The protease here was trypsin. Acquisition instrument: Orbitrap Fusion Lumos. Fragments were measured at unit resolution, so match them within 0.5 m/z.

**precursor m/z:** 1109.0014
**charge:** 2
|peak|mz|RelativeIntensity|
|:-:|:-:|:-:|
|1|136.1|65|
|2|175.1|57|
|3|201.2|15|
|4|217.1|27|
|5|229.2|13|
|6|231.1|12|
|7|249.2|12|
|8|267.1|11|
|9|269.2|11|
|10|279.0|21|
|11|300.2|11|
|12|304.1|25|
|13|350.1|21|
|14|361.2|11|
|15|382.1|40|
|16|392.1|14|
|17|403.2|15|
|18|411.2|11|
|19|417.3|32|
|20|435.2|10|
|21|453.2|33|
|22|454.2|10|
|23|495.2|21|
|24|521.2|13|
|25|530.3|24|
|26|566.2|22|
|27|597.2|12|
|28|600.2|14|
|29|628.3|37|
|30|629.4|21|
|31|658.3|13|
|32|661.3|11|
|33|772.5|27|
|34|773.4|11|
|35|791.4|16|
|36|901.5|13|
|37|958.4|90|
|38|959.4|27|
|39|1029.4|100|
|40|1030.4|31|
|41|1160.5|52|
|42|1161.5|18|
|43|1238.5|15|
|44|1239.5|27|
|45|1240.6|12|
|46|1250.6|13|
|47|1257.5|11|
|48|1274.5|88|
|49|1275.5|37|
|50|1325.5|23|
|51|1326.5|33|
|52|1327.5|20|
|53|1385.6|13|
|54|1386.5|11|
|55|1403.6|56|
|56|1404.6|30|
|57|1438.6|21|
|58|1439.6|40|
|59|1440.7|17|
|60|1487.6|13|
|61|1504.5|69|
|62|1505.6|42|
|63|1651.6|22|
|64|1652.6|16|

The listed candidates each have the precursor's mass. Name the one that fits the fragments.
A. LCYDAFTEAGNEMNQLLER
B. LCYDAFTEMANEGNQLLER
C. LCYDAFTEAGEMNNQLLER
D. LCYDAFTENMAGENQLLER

Best fit: D

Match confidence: 0.99
Marked peaks: 136.1 = immonium Y | 175.1 = y1 | 217.1 = b2 | 304.1 = y2 | 417.3 = y3 | 495.2 = b4 | 530.3 = y4 | 566.2 = b5 | 658.3 = y5 | 772.5 = y6 | 773.4 = y6 isotope | 901.5 = y7 | 958.4 = y8 | 959.4 = y8 isotope | 1029.4 = y9 | 1030.4 = y9 isotope | 1160.5 = y10 | 1161.5 = y10 isotope | 1257.5 = y11-NH3 | 1274.5 = y11 | 1275.5 = y11 isotope | 1385.6 = y12-H2O | 1386.5 = y12-H2O isotope | 1403.6 = y12 | 1404.6 = y12 isotope | 1487.6 = y13-NH3 | 1504.5 = y13 | 1505.6 = y13 isotope | 1651.6 = y14 | 1652.6 = y14 isotope